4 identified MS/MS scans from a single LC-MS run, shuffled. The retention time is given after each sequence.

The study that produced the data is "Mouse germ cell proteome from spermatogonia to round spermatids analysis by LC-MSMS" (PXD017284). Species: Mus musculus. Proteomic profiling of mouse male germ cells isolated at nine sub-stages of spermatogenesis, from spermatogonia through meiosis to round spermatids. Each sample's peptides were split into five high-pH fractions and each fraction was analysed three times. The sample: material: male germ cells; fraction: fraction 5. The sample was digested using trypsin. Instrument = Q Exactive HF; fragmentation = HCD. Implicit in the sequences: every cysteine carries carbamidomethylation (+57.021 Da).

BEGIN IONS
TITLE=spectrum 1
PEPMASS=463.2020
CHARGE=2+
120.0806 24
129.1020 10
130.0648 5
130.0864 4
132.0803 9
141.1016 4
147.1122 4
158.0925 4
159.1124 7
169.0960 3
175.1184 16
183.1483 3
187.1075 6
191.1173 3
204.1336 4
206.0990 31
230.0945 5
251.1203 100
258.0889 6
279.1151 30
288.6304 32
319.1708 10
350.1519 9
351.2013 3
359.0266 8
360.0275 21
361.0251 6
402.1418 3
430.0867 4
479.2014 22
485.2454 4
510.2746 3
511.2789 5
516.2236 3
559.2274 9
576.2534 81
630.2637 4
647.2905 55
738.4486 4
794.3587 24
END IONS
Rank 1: MFAPCGSR
Assignment confidence: high, 99%
Peak annotations: y1+ at 175.1184, y3+ at 319.1708, y4+ at 479.2014, y5+ at 576.2534, y5++ at 288.6304, y6+ at 647.2905, y7+ at 794.3587, b2+ at 279.1151, b3+ at 350.1519, y1-NH3+ at 158.0925, y5-NH3+ at 559.2274, y6-NH3+ at 630.2637, a2+ at 251.1203, internal AP-CO at 141.1016, internal AP at 169.0960, internal PC-CO at 230.0945, internal PC at 258.0889, internal PCGS at 402.1418, Imm-F at 120.0806
RT: 26.5 min

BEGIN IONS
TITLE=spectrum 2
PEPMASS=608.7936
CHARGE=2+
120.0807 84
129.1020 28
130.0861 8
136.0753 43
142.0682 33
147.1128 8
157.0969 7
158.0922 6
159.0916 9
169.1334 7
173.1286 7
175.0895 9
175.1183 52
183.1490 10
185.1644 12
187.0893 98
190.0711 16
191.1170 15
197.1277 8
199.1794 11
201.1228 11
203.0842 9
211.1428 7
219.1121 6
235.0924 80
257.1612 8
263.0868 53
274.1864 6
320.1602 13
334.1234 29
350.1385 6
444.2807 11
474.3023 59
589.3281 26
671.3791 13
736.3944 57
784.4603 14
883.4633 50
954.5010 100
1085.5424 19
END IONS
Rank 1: MMAFFDSLVR
Assignment confidence: high, 99%
Peak annotations: y1+ at 175.1183, y2+ at 274.1864, y4+ at 474.3023, y5+ at 589.3281, y6+ at 736.3944, y7+ at 883.4633, y8+ at 954.5010, y9+ at 1085.5424, b2+ at 263.0868, b3+ at 334.1234, y1-NH3+ at 158.0922, y2-NH3+ at 257.1612, a2+ at 235.0924, internal SL-CO at 173.1286, internal MA-CO at 175.0895, internal AF-CO at 191.1170, internal SL at 201.1228, internal MA at 203.0842, internal AF at 219.1121, Imm-F at 120.0807
RT: 80.3 min

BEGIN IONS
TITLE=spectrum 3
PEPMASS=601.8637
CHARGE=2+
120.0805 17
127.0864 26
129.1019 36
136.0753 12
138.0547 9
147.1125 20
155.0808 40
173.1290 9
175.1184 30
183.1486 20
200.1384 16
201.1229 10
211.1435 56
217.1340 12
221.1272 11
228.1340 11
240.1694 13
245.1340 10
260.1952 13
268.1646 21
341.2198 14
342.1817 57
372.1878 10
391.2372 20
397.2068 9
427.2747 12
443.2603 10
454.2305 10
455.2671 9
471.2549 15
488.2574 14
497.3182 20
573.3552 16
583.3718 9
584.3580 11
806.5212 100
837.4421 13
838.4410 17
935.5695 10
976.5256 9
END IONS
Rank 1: GPLEPVLPKPR
Assignment confidence: high, 99%
Peak annotations: y1+ at 175.1184, y4+ at 497.3182, y7+ at 806.5212, y8+ at 935.5695, y10++ at 573.3552, b2+ at 155.0808, b3+ at 268.1646, b4+ at 397.2068, a2+ at 127.0864, a3+ at 240.1694
RT: 40.9 min

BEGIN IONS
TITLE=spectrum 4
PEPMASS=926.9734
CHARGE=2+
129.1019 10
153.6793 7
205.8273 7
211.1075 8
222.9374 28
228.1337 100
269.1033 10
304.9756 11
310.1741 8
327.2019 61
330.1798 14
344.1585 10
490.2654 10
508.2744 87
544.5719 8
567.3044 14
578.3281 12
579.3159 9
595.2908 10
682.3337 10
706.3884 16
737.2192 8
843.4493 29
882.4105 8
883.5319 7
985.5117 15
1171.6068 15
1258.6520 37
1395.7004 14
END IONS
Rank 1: VQVMHSSVAAHQNFGLK
Assignment confidence: high, 99%
Peak annotations: y5+ at 578.3281, y6+ at 706.3884, y7+ at 843.4493, y9+ at 985.5117, y11+ at 1171.6068, y12+ at 1258.6520, y13+ at 1395.7004, b2+ at 228.1337, b3+ at 327.2019, b5+ at 595.2908, b6+ at 682.3337, y1-H2O+ at 129.1019, b2-NH3+ at 211.1075, b3-NH3+ at 310.1741, a5+ at 567.3044
RT: 37.3 min